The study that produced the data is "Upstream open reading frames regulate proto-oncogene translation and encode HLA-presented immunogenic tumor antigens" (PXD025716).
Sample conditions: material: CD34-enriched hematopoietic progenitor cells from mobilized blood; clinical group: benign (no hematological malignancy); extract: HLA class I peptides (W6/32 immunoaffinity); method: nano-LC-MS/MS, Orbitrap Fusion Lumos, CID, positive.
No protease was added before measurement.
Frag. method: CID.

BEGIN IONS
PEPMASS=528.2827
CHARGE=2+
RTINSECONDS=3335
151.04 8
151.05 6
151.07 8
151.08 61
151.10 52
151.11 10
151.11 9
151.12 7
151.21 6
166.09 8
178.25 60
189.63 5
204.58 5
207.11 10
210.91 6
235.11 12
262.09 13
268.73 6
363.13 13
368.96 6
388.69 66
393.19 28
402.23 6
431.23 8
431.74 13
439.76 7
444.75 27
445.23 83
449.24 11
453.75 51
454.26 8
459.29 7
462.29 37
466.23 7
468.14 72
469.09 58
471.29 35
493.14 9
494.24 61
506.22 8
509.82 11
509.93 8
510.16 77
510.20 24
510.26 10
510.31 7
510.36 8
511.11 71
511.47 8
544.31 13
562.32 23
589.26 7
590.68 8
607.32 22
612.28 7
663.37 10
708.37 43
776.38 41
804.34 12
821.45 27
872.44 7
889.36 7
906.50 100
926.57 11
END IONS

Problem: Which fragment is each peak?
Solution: 906.50 [b8], 494.24 [y4], 453.75 [b8++], 708.37 [y6], 393.19 [y3], 444.75 [b8-H2O++], 821.45 [y7], 562.32 [b5], 607.32 [y5], 544.31 [b5-H2O], 235.11 [b2], 449.24 [b4], 663.37 [b6], 207.11 [a2], 431.23 [b4-H2O], 402.23 [y7-H2O++]

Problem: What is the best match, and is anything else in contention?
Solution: AYLTLTSRM
Assignment confidence: 99%

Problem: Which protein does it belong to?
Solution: Telomere-associated protein RIF1 (RIF1, Q5UIP0), residues 29 to 37.

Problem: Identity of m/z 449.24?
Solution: What appears at m/z 449.24 is b4, namely the first 4 residues (AYLT), charge 1+.

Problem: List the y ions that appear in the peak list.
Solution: y3, y4, y5, y6 and y7.